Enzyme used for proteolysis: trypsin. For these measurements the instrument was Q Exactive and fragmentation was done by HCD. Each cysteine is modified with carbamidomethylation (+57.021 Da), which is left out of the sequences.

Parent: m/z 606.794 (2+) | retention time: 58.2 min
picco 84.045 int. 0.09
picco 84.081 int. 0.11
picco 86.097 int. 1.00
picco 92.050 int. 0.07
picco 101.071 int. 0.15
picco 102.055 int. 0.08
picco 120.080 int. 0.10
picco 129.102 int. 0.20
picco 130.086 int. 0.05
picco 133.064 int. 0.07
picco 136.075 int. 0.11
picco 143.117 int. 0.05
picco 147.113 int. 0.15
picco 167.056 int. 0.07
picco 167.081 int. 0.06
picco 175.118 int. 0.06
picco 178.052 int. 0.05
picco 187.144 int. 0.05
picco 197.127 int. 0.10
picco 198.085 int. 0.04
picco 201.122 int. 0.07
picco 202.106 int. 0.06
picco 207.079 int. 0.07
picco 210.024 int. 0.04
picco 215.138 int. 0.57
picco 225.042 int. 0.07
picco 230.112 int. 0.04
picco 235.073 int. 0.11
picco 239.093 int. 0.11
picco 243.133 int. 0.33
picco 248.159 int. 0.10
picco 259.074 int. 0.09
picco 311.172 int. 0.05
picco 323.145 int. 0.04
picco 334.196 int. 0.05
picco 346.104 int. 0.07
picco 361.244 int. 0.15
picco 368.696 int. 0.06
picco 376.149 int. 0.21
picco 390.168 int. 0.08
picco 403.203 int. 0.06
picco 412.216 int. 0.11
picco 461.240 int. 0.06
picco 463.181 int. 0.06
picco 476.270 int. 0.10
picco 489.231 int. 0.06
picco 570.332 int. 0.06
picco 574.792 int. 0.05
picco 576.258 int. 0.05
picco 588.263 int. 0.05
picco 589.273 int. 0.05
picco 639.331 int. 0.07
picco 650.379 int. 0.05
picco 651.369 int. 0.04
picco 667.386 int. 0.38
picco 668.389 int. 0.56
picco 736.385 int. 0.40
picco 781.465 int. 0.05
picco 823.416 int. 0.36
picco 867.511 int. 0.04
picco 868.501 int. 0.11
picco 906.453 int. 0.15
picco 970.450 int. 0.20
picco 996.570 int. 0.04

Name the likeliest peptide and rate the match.
LEM[Oxidation]SPYDLTK (prob. 99%)

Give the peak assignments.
{"84.045": "immonium E-H2O", "84.081": "immonium K-NH3", "86.097": "immonium L/I", "102.055": "immonium E", "129.102": "y1-H2O", "130.086": "y1-NH3", "136.075": "immonium Y", "147.113": "y1", "207.079": "int. M[Oxidation]S-CO", "215.138": "a2", "235.073": "int. M[Oxidation]S", "243.133": "b2", "248.159": "y2", "361.244": "y3", "368.696": "y6++", "376.149": "int. PYD", "390.168": "b3", "403.203": "y7-H2O++", "412.216": "y7++", "463.181": "int. SPYD", "476.270": "y4", "489.231": "int. PYDL", "574.792": "parent-CH4SO++", "639.331": "y5", "736.385": "y6", "823.416": "y7", "906.453": "y8-CH4SO", "970.450": "y8"}

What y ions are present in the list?
y1, y2, y3, y4, y5, y6, y7 and y8.